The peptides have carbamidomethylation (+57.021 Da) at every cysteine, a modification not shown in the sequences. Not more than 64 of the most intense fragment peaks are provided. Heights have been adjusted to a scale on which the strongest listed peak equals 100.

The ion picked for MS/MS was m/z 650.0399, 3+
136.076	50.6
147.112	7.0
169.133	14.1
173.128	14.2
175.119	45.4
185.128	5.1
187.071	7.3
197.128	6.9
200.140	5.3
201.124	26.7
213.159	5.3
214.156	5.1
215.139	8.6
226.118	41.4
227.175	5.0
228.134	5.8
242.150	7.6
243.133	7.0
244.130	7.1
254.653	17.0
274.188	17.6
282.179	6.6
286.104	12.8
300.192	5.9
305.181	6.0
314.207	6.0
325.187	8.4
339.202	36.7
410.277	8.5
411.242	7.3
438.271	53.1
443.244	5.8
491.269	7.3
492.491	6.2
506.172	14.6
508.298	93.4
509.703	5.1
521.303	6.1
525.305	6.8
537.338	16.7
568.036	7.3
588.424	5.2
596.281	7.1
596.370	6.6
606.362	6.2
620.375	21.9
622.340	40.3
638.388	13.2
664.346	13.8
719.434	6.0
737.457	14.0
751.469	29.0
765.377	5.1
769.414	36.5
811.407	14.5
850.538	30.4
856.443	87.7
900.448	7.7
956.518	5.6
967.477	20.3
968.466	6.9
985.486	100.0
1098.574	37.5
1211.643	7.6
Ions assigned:
175.119 y1
274.188 y2
411.242 y3
508.298 y4
254.653 y4^2
622.340 y5
769.414 y6
856.443 y7
985.486 y8
1098.574 y9
1211.643 y10
197.128 b2
325.187 b3
438.271 b4
537.338 b5
737.457 b7
850.538 b8
491.269 y4-NH3
967.477 y8-H2O
968.466 y8-NH3
606.362 b6-H2O
719.434 b7-H2O
169.133 a2
410.277 a4
173.128 SL-CO internal
201.124 SL internal
213.159 LV internal
214.156 QL-CO internal
215.139 IE-CO internal
226.118 PQ internal
227.175 LL internal
242.150 QL internal
243.133 IE internal
282.179 LVS-H2O internal
300.192 LVS internal
314.207 SLL internal
339.202 PQL internal
525.305 PQLVS internal
638.388 PQLVSL internal
Candidate: VPQLVSLLIESFNPHVR
Chance of being right: 99%
Not ruled out: none
PTMs: none; Elemental formula: C90H146N24O24; Calculated mass: 1947.0942 Da; Mass error: +1.9 ppm; Backbone bonds with an ion: 14 of 16; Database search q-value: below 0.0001; Protein: Regulatory proteasome non-atpase subunit 2 (RPN2, B7FVL7); Protein positions: 647-663

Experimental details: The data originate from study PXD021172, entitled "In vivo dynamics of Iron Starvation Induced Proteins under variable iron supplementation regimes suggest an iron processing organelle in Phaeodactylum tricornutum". The material is from Phaeodactylum tricornutum. Protein digestion was performed with trypsin. These spectra were measured on Q Exactive Plus.